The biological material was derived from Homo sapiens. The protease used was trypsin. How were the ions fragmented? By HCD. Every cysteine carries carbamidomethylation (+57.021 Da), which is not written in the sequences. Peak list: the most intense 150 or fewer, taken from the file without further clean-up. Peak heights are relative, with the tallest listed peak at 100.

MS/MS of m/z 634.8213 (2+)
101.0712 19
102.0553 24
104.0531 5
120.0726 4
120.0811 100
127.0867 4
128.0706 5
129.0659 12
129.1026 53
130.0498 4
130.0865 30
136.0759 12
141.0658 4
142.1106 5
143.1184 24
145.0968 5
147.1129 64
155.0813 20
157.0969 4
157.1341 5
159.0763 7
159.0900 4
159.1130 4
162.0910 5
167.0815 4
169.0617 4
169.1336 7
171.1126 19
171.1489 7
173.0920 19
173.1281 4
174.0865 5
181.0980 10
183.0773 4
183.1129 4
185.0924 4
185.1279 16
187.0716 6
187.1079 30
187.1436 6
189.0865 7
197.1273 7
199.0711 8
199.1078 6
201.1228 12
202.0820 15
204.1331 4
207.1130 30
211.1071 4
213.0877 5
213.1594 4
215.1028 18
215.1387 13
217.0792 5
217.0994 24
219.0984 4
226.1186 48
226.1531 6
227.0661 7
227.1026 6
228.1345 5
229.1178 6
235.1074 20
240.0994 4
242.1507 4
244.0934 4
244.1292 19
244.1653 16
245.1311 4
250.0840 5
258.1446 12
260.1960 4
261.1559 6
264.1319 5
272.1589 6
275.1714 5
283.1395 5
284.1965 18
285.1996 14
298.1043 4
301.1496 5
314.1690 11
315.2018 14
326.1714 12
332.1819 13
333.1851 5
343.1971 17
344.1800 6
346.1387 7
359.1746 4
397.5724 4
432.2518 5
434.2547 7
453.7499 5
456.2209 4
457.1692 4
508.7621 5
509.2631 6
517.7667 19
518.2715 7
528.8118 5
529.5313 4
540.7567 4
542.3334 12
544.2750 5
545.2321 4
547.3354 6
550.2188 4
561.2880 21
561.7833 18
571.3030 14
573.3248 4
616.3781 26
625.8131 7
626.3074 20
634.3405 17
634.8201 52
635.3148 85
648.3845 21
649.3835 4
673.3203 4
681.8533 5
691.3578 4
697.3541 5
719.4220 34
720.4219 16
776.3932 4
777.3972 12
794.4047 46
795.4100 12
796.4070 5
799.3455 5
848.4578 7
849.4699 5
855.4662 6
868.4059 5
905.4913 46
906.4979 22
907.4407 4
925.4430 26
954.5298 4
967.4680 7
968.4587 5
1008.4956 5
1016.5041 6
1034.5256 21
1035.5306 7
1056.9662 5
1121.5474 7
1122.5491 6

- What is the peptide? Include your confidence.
  FSEGEATLRMK
How sure: high, 99%

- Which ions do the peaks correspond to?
  m/z 102.0553: imm(E)
m/z 104.0531: imm(M)
m/z 120.0811: imm(F)
m/z 129.1026: y1-H2O
m/z 130.0865: y1-NH3
m/z 147.1129: y1
m/z 207.1130: a2
m/z 217.0994: b2-H2O
m/z 235.1074: b2
m/z 346.1387: b3-H2O
m/z 434.2547: y3
m/z 508.7621: y9-H2O²⁺
m/z 509.2631: y9-NH3²⁺
m/z 517.7667: y9²⁺
m/z 518.2715: y9²⁺ iso1
m/z 547.3354: y4
m/z 550.2188: b5
m/z 561.2880: y10²⁺
m/z 625.8131: prec-H2O²⁺
m/z 626.3074: prec-NH3²⁺
m/z 634.8201: prec²⁺
m/z 648.3845: y5
m/z 649.3835: y5 iso1
m/z 719.4220: y6
m/z 720.4219: y6 iso1
m/z 848.4578: y7
m/z 905.4913: y8
m/z 906.4979: y8 iso1
m/z 1016.5041: y9-H2O
m/z 1034.5256: y9
m/z 1035.5306: y9 iso1
m/z 1121.5474: y10
m/z 1122.5491: y10 iso1

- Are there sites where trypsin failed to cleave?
  1 missed: after R9.